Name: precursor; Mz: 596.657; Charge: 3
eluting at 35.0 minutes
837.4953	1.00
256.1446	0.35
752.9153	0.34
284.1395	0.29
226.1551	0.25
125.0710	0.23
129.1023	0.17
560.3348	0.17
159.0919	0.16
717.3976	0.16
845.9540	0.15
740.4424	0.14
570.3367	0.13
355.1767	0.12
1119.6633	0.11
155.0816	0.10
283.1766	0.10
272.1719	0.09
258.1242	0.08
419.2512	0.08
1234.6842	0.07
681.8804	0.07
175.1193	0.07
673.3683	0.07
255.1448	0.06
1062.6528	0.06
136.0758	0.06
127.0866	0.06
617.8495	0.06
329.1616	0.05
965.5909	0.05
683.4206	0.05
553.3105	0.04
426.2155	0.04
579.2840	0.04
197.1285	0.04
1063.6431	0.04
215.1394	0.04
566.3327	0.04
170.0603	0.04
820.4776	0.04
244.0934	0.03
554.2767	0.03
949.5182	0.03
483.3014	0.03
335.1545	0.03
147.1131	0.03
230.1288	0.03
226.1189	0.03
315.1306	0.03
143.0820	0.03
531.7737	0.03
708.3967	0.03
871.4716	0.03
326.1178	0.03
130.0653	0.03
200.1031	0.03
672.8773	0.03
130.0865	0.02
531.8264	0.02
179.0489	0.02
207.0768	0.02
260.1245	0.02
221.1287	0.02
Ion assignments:
* 175.1193 = y(1)
* 272.1719 = y(2)
* 570.3367 = y(5)
* 683.4206 = y(6)
* 740.4424 = y(7)
* 837.4953 = y(8)
* 419.2512 = y(8)++
* 965.5909 = y(9)
* 483.3014 = y(9)++
* 1062.6528 = y(10)
* 531.8264 = y(10)++
* 1119.6633 = y(11)
* 560.3348 = y(11)++
* 1234.6842 = y(12)
* 617.8495 = y(12)++
* 681.8804 = y(13)++
* 717.3976 = y(14)++
* 752.9153 = y(15)++
* 845.9540 = y(16)++
* 284.1395 = b(2)
* 355.1767 = b(3)
* 426.2155 = b(4)
* 554.2767 = b(5)
* 255.1448 = y(2)-NH3
* 553.3105 = y(5)-NH3
* 672.8773 = y(13)-H2O++
* 673.3683 = y(13)-NH3++
* 708.3967 = y(14)-H2O++
* 256.1446 = a(2)
* 127.0866 = int(GP-CO)
* 143.0820 = int(AA)
* 155.0816 = int(GP)
* 200.1031 = int(AQ)
* 226.1189 = int(QP)
* 226.1551 = int(PK)
* 230.1288 = int(WA-CO)
* 244.0934 = int(QD)
* 258.1242 = int(WA)
* 283.1766 = int(GPK)
* 315.1306 = int(AQD)
* 329.1616 = int(WAA)
* 566.3327 = int(PGLGLQ)
* 159.0919 = imm(W)
Hits:
1. PWAAQDGPKPGLGLQPR | 0.99
Formula: C81H126N24O22 | Intensity explained: 83% | Backbone bonds with an ion: 14 of 16 | Protein match: Leucine-rich repeat-containing protein 25 (LRRC25, Q8N386) | Protein positions: 204-220 | Protein's organism: Homo sapiens | Precursor neutral mass: 1786.949 Da | Residues whose order the peaks leave open: G13-Q15

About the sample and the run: Sample organism: Homo sapiens. Conditions of this sample: clinical group: histologically normal; time: adult; material: monocytes; extract: basic reversed-phase peptide fractionation; method: basic reversed-phase fractionation, LTQ Orbitrap Elite; fraction: 23. Proteins were proteolysed with trypsin. Peptide fragmentation: HCD.